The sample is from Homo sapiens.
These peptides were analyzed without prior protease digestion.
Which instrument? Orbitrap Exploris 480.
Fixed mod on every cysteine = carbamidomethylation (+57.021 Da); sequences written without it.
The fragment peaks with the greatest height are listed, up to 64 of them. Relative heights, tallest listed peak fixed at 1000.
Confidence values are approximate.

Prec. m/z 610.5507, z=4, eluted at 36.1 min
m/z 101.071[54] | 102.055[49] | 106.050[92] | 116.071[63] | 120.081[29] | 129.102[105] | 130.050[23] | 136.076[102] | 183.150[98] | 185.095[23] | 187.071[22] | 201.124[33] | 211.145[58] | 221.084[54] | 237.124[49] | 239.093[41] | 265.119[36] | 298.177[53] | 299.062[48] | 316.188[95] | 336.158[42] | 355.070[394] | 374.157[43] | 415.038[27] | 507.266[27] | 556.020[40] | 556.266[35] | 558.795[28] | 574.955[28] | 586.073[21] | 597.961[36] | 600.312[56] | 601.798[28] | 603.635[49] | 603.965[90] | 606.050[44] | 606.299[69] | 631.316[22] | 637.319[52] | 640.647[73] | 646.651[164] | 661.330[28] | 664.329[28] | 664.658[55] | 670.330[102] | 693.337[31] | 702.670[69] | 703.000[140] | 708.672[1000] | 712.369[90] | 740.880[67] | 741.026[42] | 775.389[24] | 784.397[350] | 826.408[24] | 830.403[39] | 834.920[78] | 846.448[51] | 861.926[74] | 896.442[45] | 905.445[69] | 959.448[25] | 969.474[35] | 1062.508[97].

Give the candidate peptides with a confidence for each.
RSLQDTEEKSRSFSASQADPLS (confidence 0.99)

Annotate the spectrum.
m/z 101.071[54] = Imm-Q | 102.055[49] = Imm-E | 106.050[92] = y1 | 116.071[63] = none | 120.081[29] = Imm-F | 129.102[105] = none | 130.050[23] = none | 136.076[102] = none | 183.150[98] = internal-PL-CO | 185.095[23] = none | 187.071[22] = internal-AD | 201.124[33] = y2-H2O | 211.145[58] = internal-PL | 221.084[54] = none | 237.124[49] = none | 239.093[41] = none | 265.119[36] = none | 298.177[53] = y3-H2O | 299.062[48] = none | 316.188[95] = y3 | 336.158[42] = none | 355.070[394] = none | 374.157[43] = none | 415.038[27] = none | 507.266[27] = none | 556.020[40] = none | 556.266[35] = none | 558.795[28] = none | 574.955[28] = b15(3+) | 586.073[21] = none | 597.961[36] = none | 600.312[56] = b5 | 601.798[28] = none | 603.635[49] = none | 603.965[90] = b16(3+) | 606.050[44] = p-H2O(4+) | 606.299[69] = p-NH3(4+) | 631.316[22] = none | 637.319[52] = none | 640.647[73] = none | 646.651[164] = b17(3+) | 661.330[28] = none | 664.329[28] = none | 664.658[55] = none | 670.330[102] = b18(3+) | 693.337[31] = none | 702.670[69] = none | 703.000[140] = none | 708.672[1000] = b19(3+) | 712.369[90] = none | 740.880[67] = y14(2+) | 741.026[42] = b20(3+) | 775.389[24] = none | 784.397[350] = none | 826.408[24] = b14(2+) | 830.403[39] = b7 | 834.920[78] = none | 846.448[51] = none | 861.926[74] = b15(2+) | 896.442[45] = b16-H2O(2+) | 905.445[69] = b16(2+) | 959.448[25] = b8 | 969.474[35] = b17(2+) | 1062.508[97] = b19(2+).